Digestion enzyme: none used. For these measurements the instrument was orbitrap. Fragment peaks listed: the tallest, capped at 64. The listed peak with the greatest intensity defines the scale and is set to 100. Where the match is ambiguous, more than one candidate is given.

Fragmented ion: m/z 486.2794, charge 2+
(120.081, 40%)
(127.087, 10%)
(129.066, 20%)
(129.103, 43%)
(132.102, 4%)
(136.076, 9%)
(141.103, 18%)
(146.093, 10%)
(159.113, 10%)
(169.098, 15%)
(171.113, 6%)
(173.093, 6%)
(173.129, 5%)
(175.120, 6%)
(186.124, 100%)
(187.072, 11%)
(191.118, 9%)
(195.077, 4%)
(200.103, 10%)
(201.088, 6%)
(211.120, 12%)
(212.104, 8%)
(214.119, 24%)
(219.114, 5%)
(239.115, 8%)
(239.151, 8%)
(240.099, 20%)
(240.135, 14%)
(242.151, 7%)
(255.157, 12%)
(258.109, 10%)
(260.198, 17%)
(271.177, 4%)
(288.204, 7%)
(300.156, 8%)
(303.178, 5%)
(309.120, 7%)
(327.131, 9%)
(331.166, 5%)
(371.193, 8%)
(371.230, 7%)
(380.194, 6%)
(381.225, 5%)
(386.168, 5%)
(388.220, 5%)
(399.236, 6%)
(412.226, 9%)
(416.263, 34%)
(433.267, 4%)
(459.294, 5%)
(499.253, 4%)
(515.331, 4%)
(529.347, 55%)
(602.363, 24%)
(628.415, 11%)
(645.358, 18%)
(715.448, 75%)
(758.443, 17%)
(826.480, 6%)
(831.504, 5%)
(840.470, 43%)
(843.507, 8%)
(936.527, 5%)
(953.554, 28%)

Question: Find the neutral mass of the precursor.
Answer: First m/z − 1.00728, then × 2: 970.544 Da.

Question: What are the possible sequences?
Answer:
* NVLGEAQKL (prob. 98%)

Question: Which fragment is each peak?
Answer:
mz,ion
132.102,y1
186.124,a2
214.119,b2
240.099,GEA-18 internal
258.109,GEA internal
260.198,y2
300.156,LGE internal
371.193,LGEA internal
371.230,y3-17
386.168,GEAQ internal
459.294,y4
645.358,y6
758.443,y7